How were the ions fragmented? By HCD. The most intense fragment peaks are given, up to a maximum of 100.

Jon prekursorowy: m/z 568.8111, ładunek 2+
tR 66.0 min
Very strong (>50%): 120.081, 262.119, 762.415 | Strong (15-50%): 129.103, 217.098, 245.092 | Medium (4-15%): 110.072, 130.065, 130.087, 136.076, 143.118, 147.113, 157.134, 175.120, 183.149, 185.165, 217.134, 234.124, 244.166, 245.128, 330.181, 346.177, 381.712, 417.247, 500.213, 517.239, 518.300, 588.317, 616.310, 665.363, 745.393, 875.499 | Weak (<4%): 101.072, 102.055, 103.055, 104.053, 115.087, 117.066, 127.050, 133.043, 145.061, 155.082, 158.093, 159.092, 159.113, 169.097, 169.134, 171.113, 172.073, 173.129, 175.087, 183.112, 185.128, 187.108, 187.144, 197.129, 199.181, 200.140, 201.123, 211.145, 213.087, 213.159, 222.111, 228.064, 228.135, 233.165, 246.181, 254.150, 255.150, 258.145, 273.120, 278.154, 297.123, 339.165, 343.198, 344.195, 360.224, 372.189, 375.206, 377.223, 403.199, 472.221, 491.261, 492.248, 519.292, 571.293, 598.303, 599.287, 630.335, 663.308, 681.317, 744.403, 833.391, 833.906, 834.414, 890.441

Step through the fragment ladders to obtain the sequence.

The precursor at m/z 568.8111, charge 2+, has a neutral mass of 1135.608 Da.

y ladder, starting at 19.018 for water plus a proton, read from the C-terminus:
y1 147.113: +128.095 = K
y2 246.181: +99.068 = V
y3 360.224: +114.043 = N
y4 417.247: +57.023 = G
y6 665.363: +248.116 = perhaps F + T (order unknown)
y7 762.415: +97.052 = P
y8 875.499: +113.084 = L/I
From: last y ion; to: whole peptide (MH+); difference: 261.12 = perhaps F + N (order unknown)

Series: b; read from: N-terminus; start: a proton (1.007):
b2 262.119: +261.112 = perhaps F + N (order unknown)
b3 375.206: +113.087 = L/I

The steps fix (261.112 Da)LP(248.116 Da)GNVK, where a mass stands for residues that they leave open. Leu and Ile weigh the same, so both are written L.

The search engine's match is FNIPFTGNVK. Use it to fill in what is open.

FN weighs 261.111, for the gap of 261.112.
FT weighs 248.116, for the gap of 248.116.
Peptide mass: 1135.603 Da (calculated).

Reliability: 99%
Peak annotations:
| m/z | ion |
|---|---|
| 120.081 | Imm-F |
| 129.103 | y1-H2O |
| 130.087 | y1-NH3 |
| 147.113 | y1 |
| 172.073 | internal GN |
| 183.149 | internal IP-CO |
| 200.140 | internal NI-CO |
| 211.145 | internal IP |
| 217.134 | internal PF-CO |
| 228.135 | internal NI |
| 234.124 | a2 |
| 245.092 | b2-NH3 |
| 245.128 | internal PF |
| 246.181 | y2 |
| 262.119 | b2 |
| 273.120 | internal TGN |
| 343.198 | y3-NH3 |
| 346.177 | internal PFT |
| 360.224 | y3 |
| 372.189 | internal TGNV |
| 375.206 | b3 |
| 381.712 | y7(2+) |
| 403.199 | internal PFTG |
| 417.247 | y4 |
| 517.239 | internal PFTGN |
| 616.310 | internal PFTGNV |
| 665.363 | y6 |
| 744.403 | y7-H2O |
| 745.393 | y7-NH3 |
| 762.415 | y7 |
| 875.499 | y8 |